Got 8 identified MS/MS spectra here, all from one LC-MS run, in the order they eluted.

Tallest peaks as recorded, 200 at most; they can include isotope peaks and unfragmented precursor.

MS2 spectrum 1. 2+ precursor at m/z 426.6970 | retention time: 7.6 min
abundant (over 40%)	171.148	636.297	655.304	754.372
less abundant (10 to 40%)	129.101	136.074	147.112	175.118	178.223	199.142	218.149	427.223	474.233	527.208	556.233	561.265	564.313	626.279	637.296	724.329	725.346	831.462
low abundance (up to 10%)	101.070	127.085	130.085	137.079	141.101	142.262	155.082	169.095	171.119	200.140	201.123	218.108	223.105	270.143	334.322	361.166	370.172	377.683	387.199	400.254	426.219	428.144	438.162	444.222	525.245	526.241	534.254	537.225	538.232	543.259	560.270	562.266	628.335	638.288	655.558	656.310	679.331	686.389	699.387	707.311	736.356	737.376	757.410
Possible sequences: {"GAYSSPDR": 0.98}
Mods: none; Molecular formula: C35H53N11O14; Mass error: +2.5 ppm; Neutral mass: 851.379 Da
Peak identities: 175.118 is y1+, 387.199 is y3+, 474.233 is y4+, 561.265 is y5+, 724.329 is y6+, 370.172 is y3-NH3+, 543.259 is y5-H2O+, 101.070 is a2+, 136.074 is Imm-Y, 137.079 is Imm-Y M+1, 562.266 is y5+ M+1

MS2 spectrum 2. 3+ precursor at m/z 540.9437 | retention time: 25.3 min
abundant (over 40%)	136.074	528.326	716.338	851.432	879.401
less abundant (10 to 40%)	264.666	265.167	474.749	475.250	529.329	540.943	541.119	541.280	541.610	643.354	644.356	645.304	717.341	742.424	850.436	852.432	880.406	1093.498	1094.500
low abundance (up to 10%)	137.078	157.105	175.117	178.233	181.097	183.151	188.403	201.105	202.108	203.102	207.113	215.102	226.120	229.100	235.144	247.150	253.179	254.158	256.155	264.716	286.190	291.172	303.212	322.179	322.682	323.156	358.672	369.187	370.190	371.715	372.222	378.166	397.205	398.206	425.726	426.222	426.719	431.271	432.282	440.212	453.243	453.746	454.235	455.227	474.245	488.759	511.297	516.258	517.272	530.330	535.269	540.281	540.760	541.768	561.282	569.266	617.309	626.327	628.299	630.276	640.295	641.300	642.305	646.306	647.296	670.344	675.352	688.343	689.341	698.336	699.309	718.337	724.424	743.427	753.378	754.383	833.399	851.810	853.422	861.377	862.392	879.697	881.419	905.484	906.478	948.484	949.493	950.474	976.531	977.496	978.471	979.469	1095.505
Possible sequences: {"RPDFEAYVDPQKR": 0.99}
Mods: none; Molecular formula: C72H109N21O22; Mass error: +2.3 ppm; Neutral mass: 1619.809 Da
Peak identities: 175.117 is y1+, 303.212 is y2+, 431.271 is y3+, 528.326 is y4+, 264.666 is y4++, 643.354 is y5+, 322.179 is y5++, 742.424 is y6+, 371.715 is y6++, 905.484 is y7+, 453.243 is y7++, 976.531 is y8+, 488.759 is y8++, 254.158 is b2+, 369.187 is b3+, 516.258 is b4+, 645.304 is b5+, 323.156 is b5++, 716.338 is b6+, 358.672 is b6++, 879.401 is b7+, 440.212 is b7++, 978.471 is b8+, 1093.498 is b9+, 286.190 is y2-NH3+, 511.297 is y4-NH3+, 256.155 is y4-NH3++, 626.327 is y5-NH3+, 724.424 is y6-H2O+, 698.336 is b6-H2O+, 699.309 is b6-NH3+, 861.377 is b7-H2O+, 617.309 is a5+, 688.343 is a6+, 950.474 is a8+, 535.269 is prec-NH3+++, 540.943 is prec+++, 215.102 is int. VD, 226.120 is int. PQ, 378.166 is int. YVD, 136.074 is Imm-Y, 137.078 is Imm-Y M+1, 265.167 is y4++ M+1, 322.682 is y5++ M+1, 370.190 is b3+ M+1, 453.746 is y7++ M+1, 529.329 is y4+ M+1, 530.330 is y4+ M+2, 541.280 is prec+++ M+1, 541.610 is prec+++ M+2, 644.356 is y5+ M+1, 646.306 is b5+ M+1, 689.341 is a6+ M+1, 717.341 is b6+ M+1, 743.427 is y6+ M+1, 880.406 is b7+ M+1, 979.469 is b8+ M+1, 1094.500 is b9+ M+1, 1095.505 is b9+ M+2

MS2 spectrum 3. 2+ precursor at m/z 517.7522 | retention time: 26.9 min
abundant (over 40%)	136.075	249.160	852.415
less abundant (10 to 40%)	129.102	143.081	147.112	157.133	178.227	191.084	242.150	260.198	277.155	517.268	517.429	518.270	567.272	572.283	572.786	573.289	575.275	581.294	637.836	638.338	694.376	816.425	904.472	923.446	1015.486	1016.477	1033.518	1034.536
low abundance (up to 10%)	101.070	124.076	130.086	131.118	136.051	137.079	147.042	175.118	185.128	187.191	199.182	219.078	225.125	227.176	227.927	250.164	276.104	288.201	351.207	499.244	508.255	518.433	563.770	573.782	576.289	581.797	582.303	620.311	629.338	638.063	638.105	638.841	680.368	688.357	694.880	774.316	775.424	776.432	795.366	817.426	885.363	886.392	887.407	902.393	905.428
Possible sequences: {"SMGALGDDLR": 0.90}
Mods: none; Molecular formula: C41H71N13O16S; Mass error: +3.5 ppm; Neutral mass: 1033.490 Da
Peak identities: 175.118 is y1+, 288.201 is y2+, 575.275 is y5+, 688.357 is y6+, 816.425 is y8+, 219.078 is b2+, 276.104 is b3+, 191.084 is a2+, 817.426 is y8+ M+1

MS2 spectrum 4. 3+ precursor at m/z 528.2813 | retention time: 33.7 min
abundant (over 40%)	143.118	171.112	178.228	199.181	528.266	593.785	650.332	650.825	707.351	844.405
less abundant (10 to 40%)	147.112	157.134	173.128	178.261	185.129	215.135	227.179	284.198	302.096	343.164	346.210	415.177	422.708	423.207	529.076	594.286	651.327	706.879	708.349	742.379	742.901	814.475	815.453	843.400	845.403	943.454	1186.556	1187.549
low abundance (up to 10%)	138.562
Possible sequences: {"VAILGDAVHMTEAQK": 0.99}
Mods: none; Molecular formula: C68H115N19O22S; Mass error: +2.3 ppm; Neutral mass: 1581.822 Da
Peak identities: 147.112 is y1+, 346.210 is y3+, 707.351 is y6+, 844.405 is y7+, 422.708 is y7++, 943.454 is y8+, 1186.556 is y11+, 593.785 is y11++, 650.332 is y12++, 706.879 is y13++, 742.379 is y14++, 171.112 is b2+, 284.198 is b3+, 143.118 is a2+, 157.134 is int. AI-CO, 185.129 is int. AI, 199.181 is int. IL-CO, 227.179 is int. IL, 343.164 is int. GDAV, 423.207 is y7++ M+1, 594.286 is y11++ M+1, 708.349 is y6+ M+1, 845.403 is y7+ M+1, 1187.549 is y11+ M+1

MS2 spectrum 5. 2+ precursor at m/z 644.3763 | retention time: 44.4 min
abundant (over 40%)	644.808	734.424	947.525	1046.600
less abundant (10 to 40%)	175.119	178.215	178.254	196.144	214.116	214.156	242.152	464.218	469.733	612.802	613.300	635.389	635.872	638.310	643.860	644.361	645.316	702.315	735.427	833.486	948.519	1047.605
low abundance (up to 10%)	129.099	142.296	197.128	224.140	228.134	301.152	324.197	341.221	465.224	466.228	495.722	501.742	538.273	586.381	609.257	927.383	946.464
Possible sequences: {"QLVNVPSYLVR": 0.99}
Mods: none; Molecular formula: C59H98N16O16; Mass error: +2.6 ppm; Neutral mass: 1286.738 Da
Peak identities: 175.119 is y1+, 734.424 is y6+, 833.486 is y7+, 947.525 is y8+, 1046.600 is y9+, 242.152 is b2+, 341.221 is b3+, 224.140 is b2-H2O+, 324.197 is b3-NH3+, 214.156 is a2+, 635.872 is prec-NH3++, 197.128 is int. VP, 735.427 is y6+ M+1, 1047.605 is y9+ M+1

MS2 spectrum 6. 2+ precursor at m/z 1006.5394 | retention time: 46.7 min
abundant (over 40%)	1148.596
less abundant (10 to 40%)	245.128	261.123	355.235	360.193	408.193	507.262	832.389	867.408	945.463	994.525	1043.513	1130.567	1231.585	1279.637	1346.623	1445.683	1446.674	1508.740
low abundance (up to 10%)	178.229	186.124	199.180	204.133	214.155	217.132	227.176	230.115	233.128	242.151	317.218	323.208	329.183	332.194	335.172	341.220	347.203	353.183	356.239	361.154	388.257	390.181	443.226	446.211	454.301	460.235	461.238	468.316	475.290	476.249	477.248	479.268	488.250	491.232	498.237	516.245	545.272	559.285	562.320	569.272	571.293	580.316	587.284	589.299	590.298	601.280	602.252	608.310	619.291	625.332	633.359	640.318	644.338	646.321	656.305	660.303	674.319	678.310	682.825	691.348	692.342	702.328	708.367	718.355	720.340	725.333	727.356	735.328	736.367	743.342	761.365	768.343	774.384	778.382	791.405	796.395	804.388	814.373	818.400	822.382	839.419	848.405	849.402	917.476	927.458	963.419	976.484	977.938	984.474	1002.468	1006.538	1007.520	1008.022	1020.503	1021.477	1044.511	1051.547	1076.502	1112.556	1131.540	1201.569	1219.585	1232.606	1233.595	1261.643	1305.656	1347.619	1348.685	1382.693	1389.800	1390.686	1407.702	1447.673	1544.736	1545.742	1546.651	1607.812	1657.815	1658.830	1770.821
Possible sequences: {"LLQLVVDTSPQGGLDEATR": 0.90}
Mods: none; Molecular formula: C86H146N24O31; Mass error: +2.8 ppm; Neutral mass: 2011.064 Da
Peak identities: 347.203 is y3+, 476.249 is y4+, 761.365 is y7+, 818.400 is y8+, 1043.513 is y10+, 1231.585 is y12+, 1346.623 is y13+, 1445.683 is y14+, 1544.736 is y15+, 1657.815 is y16+, 227.176 is b2+, 355.235 is b3+, 468.316 is b4+, 199.180 is a2+, 1006.538 is prec++, 356.239 is b3+ M+1, 477.248 is y4+ M+1, 1044.511 is y10+ M+1, 1347.619 is y13+ M+1, 1446.674 is y14+ M+1, 1447.673 is y14+ M+2, 1545.742 is y15+ M+1, 1658.830 is y16+ M+1

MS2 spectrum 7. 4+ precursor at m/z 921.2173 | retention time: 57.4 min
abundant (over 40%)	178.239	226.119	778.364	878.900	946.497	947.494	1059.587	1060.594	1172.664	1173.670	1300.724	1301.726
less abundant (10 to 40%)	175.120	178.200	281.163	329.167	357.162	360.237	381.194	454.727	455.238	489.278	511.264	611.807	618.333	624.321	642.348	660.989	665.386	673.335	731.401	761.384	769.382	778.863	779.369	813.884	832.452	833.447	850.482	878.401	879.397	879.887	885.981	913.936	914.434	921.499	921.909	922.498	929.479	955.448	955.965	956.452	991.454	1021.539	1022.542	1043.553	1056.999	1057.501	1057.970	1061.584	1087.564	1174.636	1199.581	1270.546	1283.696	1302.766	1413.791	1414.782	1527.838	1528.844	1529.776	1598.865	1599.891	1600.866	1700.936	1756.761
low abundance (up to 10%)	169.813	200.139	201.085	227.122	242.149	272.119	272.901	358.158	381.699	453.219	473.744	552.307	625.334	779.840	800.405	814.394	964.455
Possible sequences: {"GVPGAMPGIHFLSGGMSDAEATANLQLLNTLEEGKR": 0.90}
Mods: none; Molecular formula: C158H257N45O52S2; Mass error: +3.0 ppm; Neutral mass: 3680.840 Da
Peak identities: 175.120 is y1+, 360.237 is y3+, 489.278 is y4+, 618.333 is y5+, 731.401 is y6+, 832.452 is y7+, 946.497 is y8+, 473.744 is y8++, 1059.587 is y9+, 1172.664 is y10+, 1300.724 is y11+, 1413.791 is y12+, 1527.838 is y13+, 1598.865 is y14+, 850.482 is y15++, 885.981 is y16++, 1043.553 is y19++, 929.479 is y8-NH3+, 1283.696 is y11-NH3+, 642.348 is y11-NH3++, 226.119 is int. PGA, 242.149 is int. LQ, 357.162 is int. PGAM, 455.238 is int. GIHF, 227.122 is int. PGA M+1, 947.494 is y8+ M+1, 1060.594 is y9+ M+1, 1173.670 is y10+ M+1, 1301.726 is y11+ M+1, 1528.844 is y13+ M+1

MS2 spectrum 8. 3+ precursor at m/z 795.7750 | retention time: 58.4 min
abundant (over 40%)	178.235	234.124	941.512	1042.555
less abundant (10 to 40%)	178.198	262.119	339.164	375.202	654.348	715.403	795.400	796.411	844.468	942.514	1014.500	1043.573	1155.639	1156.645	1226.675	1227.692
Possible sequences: {"NFIPSATLTTLAITPENEALLR": 0.90}
Mods: none; Molecular formula: C107H177N27O34; Mass error: +3.4 ppm; Neutral mass: 2384.303 Da
Peak identities: 715.403 is y6+, 941.512 is y8+, 1042.555 is y9+, 1155.639 is y10+, 1226.675 is y11+, 262.119 is b2+, 375.202 is b3+, 234.124 is a2+, 942.514 is y8+ M+1, 1156.645 is y10+ M+1

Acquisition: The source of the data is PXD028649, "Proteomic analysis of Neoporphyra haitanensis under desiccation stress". The origin of the sample is Pyropia haitanensis. Sample conditions: material: thalli; treatment: hydrated (control). Digestion was done with trypsin. Peptides were fragmented with HCD and the spectra were recorded on Orbitrap Fusion Lumos.